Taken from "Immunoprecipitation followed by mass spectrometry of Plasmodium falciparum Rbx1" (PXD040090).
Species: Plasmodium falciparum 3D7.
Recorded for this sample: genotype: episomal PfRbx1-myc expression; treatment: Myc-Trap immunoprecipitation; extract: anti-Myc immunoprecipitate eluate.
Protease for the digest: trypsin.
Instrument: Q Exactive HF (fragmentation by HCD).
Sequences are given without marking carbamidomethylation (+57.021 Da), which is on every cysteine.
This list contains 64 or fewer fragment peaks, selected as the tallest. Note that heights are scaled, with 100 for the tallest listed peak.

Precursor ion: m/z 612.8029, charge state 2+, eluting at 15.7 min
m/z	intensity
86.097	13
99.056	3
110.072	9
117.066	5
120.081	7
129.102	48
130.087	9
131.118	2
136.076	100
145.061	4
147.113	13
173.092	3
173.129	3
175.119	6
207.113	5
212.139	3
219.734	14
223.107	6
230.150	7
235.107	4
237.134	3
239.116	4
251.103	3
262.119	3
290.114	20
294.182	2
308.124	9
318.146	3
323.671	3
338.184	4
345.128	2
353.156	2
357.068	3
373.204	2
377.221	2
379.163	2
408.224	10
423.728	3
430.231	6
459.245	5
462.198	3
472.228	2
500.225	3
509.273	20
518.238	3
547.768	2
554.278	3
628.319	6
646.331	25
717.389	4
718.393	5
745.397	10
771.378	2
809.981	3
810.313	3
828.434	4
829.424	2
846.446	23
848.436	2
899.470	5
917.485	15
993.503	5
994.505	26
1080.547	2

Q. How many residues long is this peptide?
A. 12 residues.

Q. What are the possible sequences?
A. GSYATVHTGGFK
Confidence: near certain
Other possibilities: none

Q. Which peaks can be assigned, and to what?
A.
m/z 147.113: y1
m/z 294.182: y2
m/z 408.224: y4
m/z 509.273: y5
m/z 646.331: y6
m/z 323.671: y6²⁺
m/z 745.397: y7
m/z 373.204: y7²⁺
m/z 846.446: y8
m/z 423.728: y8²⁺
m/z 917.485: y9
m/z 459.245: y9²⁺
m/z 1080.547: y10
m/z 145.061: b2
m/z 308.124: b3
m/z 379.163: b4
m/z 129.102: y1-H2O
m/z 130.087: y1-NH3
m/z 628.319: y6-H2O
m/z 828.434: y8-H2O
m/z 829.424: y8-NH3
m/z 899.470: y9-H2O
m/z 290.114: b3-H2O
m/z 462.198: b5-H2O
m/z 117.066: a2
m/z 173.092: internal AT
m/z 207.113: internal YA-CO
m/z 223.107: internal SY-CO
m/z 235.107: internal YA
m/z 237.134: internal VH
m/z 239.116: internal HT
m/z 251.103: internal SY
m/z 262.119: internal GGF
m/z 338.184: internal TVH
m/z 353.156: internal HTGG
m/z 110.072: immonium H
m/z 120.081: immonium F
m/z 136.076: immonium Y

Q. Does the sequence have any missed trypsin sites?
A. Missed sites: 0.

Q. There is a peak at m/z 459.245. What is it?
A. The signal at m/z 459.245 corresponds to y9²⁺, namely the last 9 residues (ATVHTGGFK), charge 2+.

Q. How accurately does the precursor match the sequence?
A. The calculated m/z is 612.8040, so the error is -1.8 ppm.

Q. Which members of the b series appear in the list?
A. b2, b3 and b4.